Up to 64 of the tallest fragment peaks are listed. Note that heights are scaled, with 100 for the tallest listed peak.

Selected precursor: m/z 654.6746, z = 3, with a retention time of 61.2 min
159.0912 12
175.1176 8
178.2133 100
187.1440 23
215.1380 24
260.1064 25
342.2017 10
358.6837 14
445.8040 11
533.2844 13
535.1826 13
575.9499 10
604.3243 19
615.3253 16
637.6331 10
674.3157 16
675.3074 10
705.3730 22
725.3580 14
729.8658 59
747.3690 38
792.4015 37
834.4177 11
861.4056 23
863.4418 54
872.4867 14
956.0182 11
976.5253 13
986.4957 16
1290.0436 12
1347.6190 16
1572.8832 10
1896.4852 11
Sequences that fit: {"TLK[GG]AQNSELASTANMLR": "99%"}
Modified residues: a diglycine remnant of ubiquitin on K3
Theoretical neutral mass: 1961.0000 Da
Precursor mass error: +1.0 ppm
Measured neutral mass: 1961.002 Da
Interpreted peaks:
- 175.1176: y1
- 533.2844: y4
- 604.3243: y5
- 705.3730: y6
- 792.4015: y7
- 863.4418: y8
- 976.5253: y9
- 215.1380: b2
- 986.4957: b8
- 187.1440: a2

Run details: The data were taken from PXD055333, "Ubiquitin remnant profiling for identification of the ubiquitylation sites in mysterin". The sample is from Homo sapiens. Sample details: strain: HEK293T; material: cells; extract: K-ε-GG ubiquitin remnant peptide enrichment. Cleavage enzyme: trypsin. The spectra come from Orbitrap Fusion Lumos, and fragmentation was by HCD.